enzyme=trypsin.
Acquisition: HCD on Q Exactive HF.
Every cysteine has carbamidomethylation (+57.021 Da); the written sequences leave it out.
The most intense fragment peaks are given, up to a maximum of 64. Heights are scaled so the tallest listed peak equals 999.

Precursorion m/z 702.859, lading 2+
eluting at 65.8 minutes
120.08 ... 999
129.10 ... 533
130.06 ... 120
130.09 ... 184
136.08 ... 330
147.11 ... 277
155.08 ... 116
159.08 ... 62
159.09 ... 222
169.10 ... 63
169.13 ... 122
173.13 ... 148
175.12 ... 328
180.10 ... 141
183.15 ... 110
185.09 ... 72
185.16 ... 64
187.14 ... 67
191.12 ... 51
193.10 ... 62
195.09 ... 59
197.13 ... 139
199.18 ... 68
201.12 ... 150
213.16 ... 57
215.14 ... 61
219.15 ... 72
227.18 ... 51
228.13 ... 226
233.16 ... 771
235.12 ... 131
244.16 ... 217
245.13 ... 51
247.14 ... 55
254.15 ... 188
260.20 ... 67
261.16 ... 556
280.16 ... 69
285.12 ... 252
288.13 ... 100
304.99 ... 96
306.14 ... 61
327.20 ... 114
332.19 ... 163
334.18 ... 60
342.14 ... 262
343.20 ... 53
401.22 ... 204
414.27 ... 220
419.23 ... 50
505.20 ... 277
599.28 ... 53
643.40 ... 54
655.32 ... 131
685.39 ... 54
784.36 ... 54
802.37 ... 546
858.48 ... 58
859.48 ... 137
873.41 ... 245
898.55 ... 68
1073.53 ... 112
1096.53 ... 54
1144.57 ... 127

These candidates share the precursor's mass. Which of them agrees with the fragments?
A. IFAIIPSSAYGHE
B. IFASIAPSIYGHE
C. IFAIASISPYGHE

The answer is B. Counting the matched b and y ions gives 7 for A, 10 for B and 8 for C.

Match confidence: 0.99
Assignments: 120.08 is immonium F | 136.08 is immonium Y | 159.08 is AS internal | 169.10 is AP internal | 173.13 is SI-CO internal | 185.09 is PS internal | 195.09 is GH internal | 201.12 is SI internal | 233.16 is a2 | 261.16 is b2 | 285.12 is y2 | 288.13 is FAS-H2O internal | 306.14 is FAS internal | 332.19 is b3 | 342.14 is y3 | 343.20 is ASIA internal | 401.22 is b4-H2O | 419.23 is b4 | 505.20 is y4 | 655.32 is PSIYGH internal | 784.36 is y7-H2O | 802.37 is y7 | 873.41 is y8 | 1073.53 is y10 | 1144.57 is y11